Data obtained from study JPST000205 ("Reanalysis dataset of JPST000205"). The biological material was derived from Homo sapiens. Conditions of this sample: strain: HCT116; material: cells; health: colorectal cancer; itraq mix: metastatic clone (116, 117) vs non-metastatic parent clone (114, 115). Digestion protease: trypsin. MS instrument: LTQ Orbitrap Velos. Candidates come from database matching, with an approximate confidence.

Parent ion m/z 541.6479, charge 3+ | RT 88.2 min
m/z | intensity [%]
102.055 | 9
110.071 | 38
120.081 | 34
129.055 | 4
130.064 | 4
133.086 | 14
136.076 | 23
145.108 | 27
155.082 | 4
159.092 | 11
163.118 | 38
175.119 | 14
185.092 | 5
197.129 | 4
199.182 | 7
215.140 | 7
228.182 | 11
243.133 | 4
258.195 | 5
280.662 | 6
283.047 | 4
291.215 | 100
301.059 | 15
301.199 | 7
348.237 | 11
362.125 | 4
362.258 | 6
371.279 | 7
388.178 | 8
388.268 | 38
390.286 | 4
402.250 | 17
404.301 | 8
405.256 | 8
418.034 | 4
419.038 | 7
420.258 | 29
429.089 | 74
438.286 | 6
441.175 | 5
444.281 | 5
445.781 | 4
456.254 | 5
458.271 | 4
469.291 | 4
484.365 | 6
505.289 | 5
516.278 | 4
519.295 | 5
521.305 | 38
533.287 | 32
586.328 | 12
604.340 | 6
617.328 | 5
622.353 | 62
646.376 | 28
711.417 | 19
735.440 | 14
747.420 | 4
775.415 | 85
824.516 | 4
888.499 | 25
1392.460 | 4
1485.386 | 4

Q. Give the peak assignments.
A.
y1+	291.215
y2+	420.258
y3+	521.305
y4+	622.353
y5+	735.440
b3+	533.287
b4+	646.376
b5+	775.415
b6+	888.499
y2-H2O+	402.250
y4-H2O+	604.340
b3-CH4SO+	469.291
b5-CH4SO+	711.417
a3+	505.289
a5+	747.420
int(IT-H2O)	197.129
int(IT)	215.140
int(LE)	243.133
Imm-E	102.055
tag ion	145.108

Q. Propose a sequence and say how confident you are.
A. [+144.1021]-M[+15.9949]QLLEIITTEK[+144.1021] (confident)